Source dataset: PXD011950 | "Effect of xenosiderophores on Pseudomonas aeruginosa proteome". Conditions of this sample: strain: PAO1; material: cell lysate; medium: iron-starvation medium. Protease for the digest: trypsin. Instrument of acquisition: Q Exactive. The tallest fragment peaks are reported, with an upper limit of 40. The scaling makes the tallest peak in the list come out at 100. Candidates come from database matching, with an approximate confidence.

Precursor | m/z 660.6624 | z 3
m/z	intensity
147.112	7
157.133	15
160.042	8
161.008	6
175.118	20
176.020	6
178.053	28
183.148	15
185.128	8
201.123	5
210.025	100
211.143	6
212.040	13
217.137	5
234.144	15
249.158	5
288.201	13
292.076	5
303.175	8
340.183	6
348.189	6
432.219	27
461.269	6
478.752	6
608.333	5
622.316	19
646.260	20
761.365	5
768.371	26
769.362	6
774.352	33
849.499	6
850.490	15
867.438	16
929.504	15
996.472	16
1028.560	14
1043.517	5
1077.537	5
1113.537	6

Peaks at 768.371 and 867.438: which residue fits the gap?
The gap is 99.067, which matches valine (V), residue mass 99.068.

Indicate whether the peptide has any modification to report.
Yes. Modification list: carbamidomethylation on C11.

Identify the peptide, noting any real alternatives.
DMRQDKPLEVC[Carbamidomethyl]FINSK
Conf.: firm

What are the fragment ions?
  147.112 y1 +K
  234.144 y2 +S
  348.189 y3 +N
  461.269 y4 +I
  608.333 y5 +F
  768.371 y6 +C[Carbamidomethyl]
  867.438 y7 +V
  996.472 y8 +E
  622.316 y15+++
  646.260 b5
  774.352 b6 +K
  1113.537 b9 +PLE
  340.183 internal-PLE